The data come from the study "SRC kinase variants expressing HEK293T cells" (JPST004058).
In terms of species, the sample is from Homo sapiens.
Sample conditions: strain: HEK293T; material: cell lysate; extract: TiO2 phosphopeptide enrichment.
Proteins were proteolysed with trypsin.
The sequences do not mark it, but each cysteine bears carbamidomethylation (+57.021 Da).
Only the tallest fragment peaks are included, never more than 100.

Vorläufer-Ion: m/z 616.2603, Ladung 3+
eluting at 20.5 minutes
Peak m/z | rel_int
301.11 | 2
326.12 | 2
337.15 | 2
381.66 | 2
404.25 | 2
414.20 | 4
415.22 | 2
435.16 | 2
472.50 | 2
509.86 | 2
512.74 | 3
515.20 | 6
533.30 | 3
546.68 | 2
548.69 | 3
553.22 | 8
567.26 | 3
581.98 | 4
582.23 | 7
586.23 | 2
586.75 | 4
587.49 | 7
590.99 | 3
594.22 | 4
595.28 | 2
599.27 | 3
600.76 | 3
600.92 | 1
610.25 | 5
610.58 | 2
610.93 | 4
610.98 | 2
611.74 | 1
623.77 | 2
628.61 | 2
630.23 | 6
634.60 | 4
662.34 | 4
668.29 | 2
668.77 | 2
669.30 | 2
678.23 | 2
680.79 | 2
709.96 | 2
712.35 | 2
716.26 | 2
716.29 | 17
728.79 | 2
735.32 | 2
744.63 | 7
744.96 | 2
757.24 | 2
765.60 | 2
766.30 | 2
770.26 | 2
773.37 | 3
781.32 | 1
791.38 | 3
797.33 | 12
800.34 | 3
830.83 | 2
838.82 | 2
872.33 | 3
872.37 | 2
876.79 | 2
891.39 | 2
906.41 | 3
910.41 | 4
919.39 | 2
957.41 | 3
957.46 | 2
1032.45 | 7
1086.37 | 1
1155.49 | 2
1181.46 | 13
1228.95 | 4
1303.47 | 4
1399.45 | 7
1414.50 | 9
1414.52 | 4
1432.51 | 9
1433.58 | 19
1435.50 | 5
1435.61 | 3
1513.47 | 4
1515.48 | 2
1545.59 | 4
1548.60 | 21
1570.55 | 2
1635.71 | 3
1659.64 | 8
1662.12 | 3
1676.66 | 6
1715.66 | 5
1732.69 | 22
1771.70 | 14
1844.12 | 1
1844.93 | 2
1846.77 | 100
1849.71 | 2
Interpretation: LGQDPY[Phospho]RLGHDPY[Phospho]R
Confidence in the match: probable
Mods: phosphorylation on Y6 and phosphorylation on Y13
Formula: C75H113N23O28P2
Monoisotopic mass: 1845.7601 Da
Error: -0.5 ppm
Bonds covered: 6 of 13
From protein: Protein SON (SON, P18583)
Precursor neutral mass: 1845.759 Da
Peak identities: 414.20: b4, 515.20: y3, 600.76: b10-NH3 2+, 610.25: p-H2O 3+, 630.23: y4, 668.77: y9 2+, 766.30: y11-NH3 2+, 919.39: y7-H2O, 1433.58: y10, 1548.60: y11, 1659.64: y12-NH3, 1676.66: y12, 1715.66: y13-H2O, 1846.77: p